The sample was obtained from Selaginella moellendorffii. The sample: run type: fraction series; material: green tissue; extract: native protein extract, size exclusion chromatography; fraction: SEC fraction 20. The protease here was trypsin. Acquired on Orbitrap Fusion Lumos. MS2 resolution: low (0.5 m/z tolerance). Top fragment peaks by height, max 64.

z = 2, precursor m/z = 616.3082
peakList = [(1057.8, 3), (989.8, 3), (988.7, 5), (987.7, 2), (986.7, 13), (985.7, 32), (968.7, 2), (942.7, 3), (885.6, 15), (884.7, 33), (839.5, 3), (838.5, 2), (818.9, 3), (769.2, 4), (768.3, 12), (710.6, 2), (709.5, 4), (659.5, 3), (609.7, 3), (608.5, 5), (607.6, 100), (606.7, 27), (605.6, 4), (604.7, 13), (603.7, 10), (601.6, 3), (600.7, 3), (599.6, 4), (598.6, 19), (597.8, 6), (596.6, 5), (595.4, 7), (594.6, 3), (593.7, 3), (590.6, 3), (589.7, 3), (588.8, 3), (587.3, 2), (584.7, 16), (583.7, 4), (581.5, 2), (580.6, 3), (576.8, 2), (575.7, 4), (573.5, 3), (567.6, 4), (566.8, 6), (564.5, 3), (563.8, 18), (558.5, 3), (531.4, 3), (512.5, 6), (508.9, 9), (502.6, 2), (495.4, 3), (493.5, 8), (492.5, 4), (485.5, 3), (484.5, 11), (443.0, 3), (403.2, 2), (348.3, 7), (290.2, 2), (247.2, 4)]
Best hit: VM[+15.9949]TPQQQIDR 99%
Modified residues: oxidation on M2
Molecular formula: C50H86N16O18S
Error: -0.7 ppm
Measured neutral mass: 1230.602 Da
Order taken from the database: V1-M2, P4-Q5
Fragment annotation: 290.2 = y2, 403.2 = y3, 531.4 = y4, 659.5 = y5, 884.7 = y7, 985.7 = y8, 247.2 = b2, 348.3 = b3, 573.5 = b5, 942.7 = b8, 1057.8 = b9, 968.7 = y8-17, 484.5 = y8-18^2, 607.6 = precursor-18^2, 885.6 = y7 13C, 986.7 = y8 13C